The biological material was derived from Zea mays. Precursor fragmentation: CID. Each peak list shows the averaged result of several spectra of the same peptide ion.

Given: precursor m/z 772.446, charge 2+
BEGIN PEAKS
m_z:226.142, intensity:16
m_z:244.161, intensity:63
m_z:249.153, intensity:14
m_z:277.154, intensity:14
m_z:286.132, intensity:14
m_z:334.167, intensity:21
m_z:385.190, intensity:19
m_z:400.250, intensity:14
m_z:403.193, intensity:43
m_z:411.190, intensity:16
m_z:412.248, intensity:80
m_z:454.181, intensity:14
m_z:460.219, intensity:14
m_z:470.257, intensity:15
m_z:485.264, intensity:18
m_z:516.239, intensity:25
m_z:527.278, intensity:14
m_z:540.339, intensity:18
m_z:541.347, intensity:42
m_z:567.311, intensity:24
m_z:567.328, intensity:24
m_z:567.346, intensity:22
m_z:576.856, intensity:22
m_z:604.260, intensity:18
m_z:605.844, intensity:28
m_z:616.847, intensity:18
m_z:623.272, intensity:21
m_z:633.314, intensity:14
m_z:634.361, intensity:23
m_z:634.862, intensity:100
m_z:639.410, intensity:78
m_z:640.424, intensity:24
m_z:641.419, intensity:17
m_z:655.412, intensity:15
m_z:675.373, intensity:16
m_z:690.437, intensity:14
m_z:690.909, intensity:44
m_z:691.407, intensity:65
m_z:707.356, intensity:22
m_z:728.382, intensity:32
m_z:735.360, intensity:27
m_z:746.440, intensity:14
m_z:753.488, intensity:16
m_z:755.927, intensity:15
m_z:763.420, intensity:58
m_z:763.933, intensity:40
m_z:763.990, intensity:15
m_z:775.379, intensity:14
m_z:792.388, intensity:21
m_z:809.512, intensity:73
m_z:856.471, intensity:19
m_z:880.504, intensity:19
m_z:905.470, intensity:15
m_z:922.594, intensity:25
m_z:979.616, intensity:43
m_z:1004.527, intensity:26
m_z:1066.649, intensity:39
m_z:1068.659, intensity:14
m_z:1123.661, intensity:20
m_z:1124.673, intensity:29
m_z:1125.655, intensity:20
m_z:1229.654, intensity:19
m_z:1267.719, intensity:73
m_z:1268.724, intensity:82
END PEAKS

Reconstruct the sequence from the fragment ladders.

Precursor record: m/z 772.446 | charge 2+ | neutral mass 1542.877 Da.

Starting from water plus a proton (19.018), the y series reads from the C-terminus:
y2 244.161: +225.143 = a gap that could be K + P
y4 412.248: +168.087 = a gap that could be A + P
y5 540.339: +128.091 = K
y6 639.410: +99.071 = V
y8 809.512: +170.102 = a gap that could be A + V, or G + L/I
y9 922.594: +113.082 = L/I
y10 979.616: +57.022 = G
y11 1066.649: +87.033 = S
y12 1123.661: +57.012 = G
y14 1267.719: +144.058 = a gap that could be G + S
From the last y ion up to MH+: 276.17 = a gap that could be L/I + Y

b-ion series, N-terminus onward, starting at 1.007 (a proton):
b2 277.154: +276.147 = a gap that could be L/I + Y
b3 334.167: +57.013 = G
b? 735.360: +401.193 = an unread stretch
b? 792.388: +57.028 = G
b? 905.470: +113.082 = L/I
b? 1004.527: +99.057 = V

From b 334.167, y 1123.661 and the neutral mass: 87.06 = S

That gives [276.147 Da]GSGSGLGLVK[168.087 Da][225.143 Da]; these steps do not settle the rest. I and L are not distinguished.

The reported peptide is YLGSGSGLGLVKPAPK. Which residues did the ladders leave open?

YL weighs 276.147, for the gap of 276.147.
PA weighs 168.090, for the gap of 168.087.
PK weighs 225.148, for the gap of 225.143.
The peptide's calculated mass is 1542.877 Da.

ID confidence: 0.99
Peak labels: 244.161 (y2), 249.153 (a2), 277.154 (b2), 334.167 (b3), 403.193 (b4-H2O), 412.248 (y4), 460.219 (b5-H2O), 540.339 (y5), 604.260 (b7-H2O), 605.844 (y13^2), 634.361 (y14^2), 639.410 (y6), 640.424 (y6+i), 641.419 (y6+2i), 690.909 (y15^2), 691.407 (y15^2+i), 707.356 (a8), 735.360 (b8), 763.420 (p-H2O^2), 763.933 (p-NH3^2), 792.388 (b9), 809.512 (y8), 905.470 (b10), 922.594 (y9), 979.616 (y10), 1004.527 (b11), 1066.649 (y11), 1123.661 (y12), 1229.654 (b13), 1267.719 (y14), 1268.724 (y14+i)